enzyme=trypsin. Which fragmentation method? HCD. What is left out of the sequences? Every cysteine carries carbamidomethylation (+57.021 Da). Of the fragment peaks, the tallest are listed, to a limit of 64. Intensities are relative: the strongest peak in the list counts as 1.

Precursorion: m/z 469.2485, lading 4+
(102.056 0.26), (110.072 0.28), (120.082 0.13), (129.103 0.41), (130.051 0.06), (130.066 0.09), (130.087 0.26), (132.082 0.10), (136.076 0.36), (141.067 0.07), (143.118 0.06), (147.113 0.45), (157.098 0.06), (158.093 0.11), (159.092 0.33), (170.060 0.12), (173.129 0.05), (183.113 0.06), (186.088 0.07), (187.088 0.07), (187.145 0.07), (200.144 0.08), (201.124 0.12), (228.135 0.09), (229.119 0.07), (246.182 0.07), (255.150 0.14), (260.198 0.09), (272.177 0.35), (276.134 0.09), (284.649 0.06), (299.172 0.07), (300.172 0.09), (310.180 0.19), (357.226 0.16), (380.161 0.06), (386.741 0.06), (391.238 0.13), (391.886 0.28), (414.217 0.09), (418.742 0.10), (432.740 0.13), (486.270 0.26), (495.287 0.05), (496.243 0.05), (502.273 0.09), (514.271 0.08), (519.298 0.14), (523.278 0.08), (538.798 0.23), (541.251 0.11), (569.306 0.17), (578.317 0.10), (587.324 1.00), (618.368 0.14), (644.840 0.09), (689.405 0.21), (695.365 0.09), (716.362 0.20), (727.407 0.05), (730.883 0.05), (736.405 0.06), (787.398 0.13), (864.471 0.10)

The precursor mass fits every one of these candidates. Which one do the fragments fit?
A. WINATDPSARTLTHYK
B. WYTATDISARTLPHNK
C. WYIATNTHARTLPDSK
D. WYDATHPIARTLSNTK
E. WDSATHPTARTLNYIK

A

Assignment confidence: 0.99
Marked peaks: 110.072 (immonium H); 129.103 (y1-H2O); 130.087 (y1-NH3); 136.076 (immonium Y); 147.113 (y1); 158.093 (int NA-CO); 159.092 (immonium W); 186.088 (int NA); 228.135 (int IN); 272.177 (a2); 299.172 (int INA); 300.172 (b2); 310.180 (y2); 391.886 (y10+++); 414.217 (b3); 495.287 (y8++); 538.798 (y9++); 578.317 (y10-H2O++); 587.324 (y10++); 644.840 (y11++); 695.365 (y12++); 730.883 (y13++)